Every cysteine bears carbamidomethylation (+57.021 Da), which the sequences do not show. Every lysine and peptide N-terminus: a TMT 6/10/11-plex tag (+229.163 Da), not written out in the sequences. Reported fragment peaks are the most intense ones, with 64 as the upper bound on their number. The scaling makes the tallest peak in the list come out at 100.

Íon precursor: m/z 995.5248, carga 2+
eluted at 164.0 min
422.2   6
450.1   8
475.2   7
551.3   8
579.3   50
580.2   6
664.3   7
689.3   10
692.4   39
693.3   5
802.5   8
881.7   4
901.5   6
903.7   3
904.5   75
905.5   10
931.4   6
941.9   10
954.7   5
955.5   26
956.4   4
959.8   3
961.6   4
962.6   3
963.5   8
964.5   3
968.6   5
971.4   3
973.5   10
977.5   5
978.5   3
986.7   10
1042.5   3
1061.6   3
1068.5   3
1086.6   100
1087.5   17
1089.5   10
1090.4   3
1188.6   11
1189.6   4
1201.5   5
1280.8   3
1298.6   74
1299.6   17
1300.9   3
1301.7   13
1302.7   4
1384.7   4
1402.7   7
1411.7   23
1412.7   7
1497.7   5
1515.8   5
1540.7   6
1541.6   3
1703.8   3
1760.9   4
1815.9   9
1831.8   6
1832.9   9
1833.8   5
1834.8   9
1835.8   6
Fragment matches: y4 = 475.2 | y6 = 689.3 | y7 = 802.5 | y8 = 901.5 | y10 = 1086.6 | y11 = 1201.5 | y12 = 1298.6 | y13 = 1411.7 | y14 = 1540.7 | y15 = 1703.8 | b2 = 450.1 | b3 = 579.3 | b4 = 692.4 | b6 = 904.5 | b7 = 961.6 | b8 = 1089.5 | b9 = 1188.6 | b10 = 1301.7 | b11 = 1402.7 | b12 = 1515.8 | b15 = 1815.9 | y10-H2O = 1068.5 | b11-H2O = 1384.7 | b12-H2O = 1497.7 | a2 = 422.2 | a3 = 551.3 | a4 = 664.3 | parent-H2O²⁺ = 986.7 | b3 iso1 = 580.2 | b4 iso1 = 693.3 | b6 iso1 = 905.5 | b7 iso1 = 962.6 | y10 iso1 = 1087.5 | b8 iso1 = 1090.4 | b9 iso1 = 1189.6 | y12 iso1 = 1299.6 | b10 iso1 = 1302.7 | y13 iso1 = 1412.7 | y14 iso1 = 1541.6
Proposed peptide: GYELPDGQVITIGNER
Assignment confidence: very strong, 99%
Monoisotopic mass: 1989.0370 Da; Mass error: -1.0 ppm; Intensity explained: 80%; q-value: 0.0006; Protein match: Cytoskeletal beta-actin (Actb, O89054); Organism: Mus musculus; Residues whose order the peaks leave open: G13-E15

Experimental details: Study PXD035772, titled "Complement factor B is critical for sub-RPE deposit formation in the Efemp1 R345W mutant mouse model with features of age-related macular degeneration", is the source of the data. Organism(s): Mus musculus. Digested with trypsin. How were the spectra acquired? On Orbitrap Fusion Lumos, using CID. Fragment m/z values are accurate only to about 0.5.